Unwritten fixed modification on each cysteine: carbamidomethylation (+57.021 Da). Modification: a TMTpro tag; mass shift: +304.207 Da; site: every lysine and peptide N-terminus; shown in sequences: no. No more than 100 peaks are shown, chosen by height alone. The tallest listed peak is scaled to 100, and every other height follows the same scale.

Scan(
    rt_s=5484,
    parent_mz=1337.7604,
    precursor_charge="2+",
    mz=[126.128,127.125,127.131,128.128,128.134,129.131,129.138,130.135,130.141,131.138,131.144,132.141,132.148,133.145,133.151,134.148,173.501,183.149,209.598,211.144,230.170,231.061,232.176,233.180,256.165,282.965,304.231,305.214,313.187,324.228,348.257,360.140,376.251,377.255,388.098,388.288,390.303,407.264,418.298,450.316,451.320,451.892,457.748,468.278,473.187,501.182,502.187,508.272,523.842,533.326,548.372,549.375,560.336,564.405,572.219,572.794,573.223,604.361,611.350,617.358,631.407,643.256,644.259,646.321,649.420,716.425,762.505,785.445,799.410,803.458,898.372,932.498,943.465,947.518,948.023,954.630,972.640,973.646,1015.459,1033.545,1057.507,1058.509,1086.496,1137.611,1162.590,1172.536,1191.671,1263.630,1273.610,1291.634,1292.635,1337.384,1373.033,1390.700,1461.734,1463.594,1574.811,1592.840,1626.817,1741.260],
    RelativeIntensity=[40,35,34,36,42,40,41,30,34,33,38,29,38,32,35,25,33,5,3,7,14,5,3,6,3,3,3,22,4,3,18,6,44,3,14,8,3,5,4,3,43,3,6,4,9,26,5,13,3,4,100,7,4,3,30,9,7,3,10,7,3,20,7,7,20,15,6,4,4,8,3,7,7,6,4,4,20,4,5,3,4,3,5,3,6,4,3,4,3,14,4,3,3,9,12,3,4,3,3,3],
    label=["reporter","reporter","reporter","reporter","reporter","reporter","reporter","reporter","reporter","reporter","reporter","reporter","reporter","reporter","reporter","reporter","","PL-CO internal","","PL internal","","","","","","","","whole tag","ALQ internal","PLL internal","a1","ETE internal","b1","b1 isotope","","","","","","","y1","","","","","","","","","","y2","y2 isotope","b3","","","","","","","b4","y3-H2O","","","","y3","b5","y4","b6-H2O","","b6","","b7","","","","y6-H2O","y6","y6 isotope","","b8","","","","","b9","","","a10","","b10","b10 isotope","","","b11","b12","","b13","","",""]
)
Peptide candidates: {"APSGVSETEEVALQPLLTPK": "99%"}
Elemental formula: C107[13C]14H202N24[15N]4O38
Monoisotopic mass: 2673.5086 Da
Error: -0.9 ppm
Intensity explained: 74%
Backbone bonds with an ion: 17 of 19
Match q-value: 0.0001
From protein: Palmitoyltransferase ZDHHC5 (Zdhhc5, Q2THW7)
Residues: 642-661
Measured neutral mass: 2673.506 Da

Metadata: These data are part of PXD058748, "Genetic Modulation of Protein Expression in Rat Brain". The sample material stems from Rattus norvegicus. The sample: material: whole brain. Cleavage enzyme: trypsin. Tandem mass spectra were obtained on Orbitrap Fusion by means of HCD fragmentation.